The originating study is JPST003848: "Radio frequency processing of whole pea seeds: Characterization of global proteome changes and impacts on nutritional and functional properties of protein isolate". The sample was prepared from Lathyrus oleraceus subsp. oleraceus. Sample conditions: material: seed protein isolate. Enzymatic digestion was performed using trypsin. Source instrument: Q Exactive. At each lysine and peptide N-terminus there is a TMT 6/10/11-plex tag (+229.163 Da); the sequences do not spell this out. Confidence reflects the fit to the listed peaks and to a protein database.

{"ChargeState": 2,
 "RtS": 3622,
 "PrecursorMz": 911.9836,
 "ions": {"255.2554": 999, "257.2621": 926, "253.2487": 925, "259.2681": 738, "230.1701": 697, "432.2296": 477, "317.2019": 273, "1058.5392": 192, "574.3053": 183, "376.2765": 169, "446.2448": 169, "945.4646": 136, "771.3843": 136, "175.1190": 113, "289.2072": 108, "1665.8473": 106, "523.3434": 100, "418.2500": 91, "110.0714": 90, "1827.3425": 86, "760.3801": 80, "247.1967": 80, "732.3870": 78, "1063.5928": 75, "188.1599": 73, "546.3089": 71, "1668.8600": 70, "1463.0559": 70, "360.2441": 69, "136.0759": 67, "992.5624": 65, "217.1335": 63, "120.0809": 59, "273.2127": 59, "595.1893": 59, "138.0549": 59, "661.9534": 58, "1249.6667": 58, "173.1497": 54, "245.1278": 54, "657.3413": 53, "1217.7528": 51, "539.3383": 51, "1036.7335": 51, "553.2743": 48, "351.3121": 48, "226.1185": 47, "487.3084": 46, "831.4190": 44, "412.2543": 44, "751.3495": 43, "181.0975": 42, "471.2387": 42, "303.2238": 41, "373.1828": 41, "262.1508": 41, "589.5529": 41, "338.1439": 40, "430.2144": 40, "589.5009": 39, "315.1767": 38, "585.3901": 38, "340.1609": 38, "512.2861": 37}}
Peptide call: SEQWAGGLLVYQSR
Estimated probability: 99%
Calculated mass: 1821.9576 Da | Mass error: -2.7 ppm | Intensity explained: 30% | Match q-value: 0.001 | Source protein: Amine oxidase (KIW84_053182, A0A9D4WPS3) | Location: 639-652 | Measured neutral mass: 1821.953 Da
Matched peaks: 136.0759 = imm. Y | 175.1190 = y1 | 230.1701 = whole tag | 245.1278 = y2-NH3 | 262.1508 = y2 | 289.2072 = a1 | 317.2019 = b1 | 373.1828 = y3-NH3 | 418.2500 = a2 | 446.2448 = b2 | 546.3089 = a3 | 553.2743 = y4 | 574.3053 = b3 | 732.3870 = a4 | 760.3801 = b4 | 831.4190 = b5 | 945.4646 = b7 | 992.5624 = y9 | 1058.5392 = b8 | 1063.5928 = y10 | 1249.6667 = y11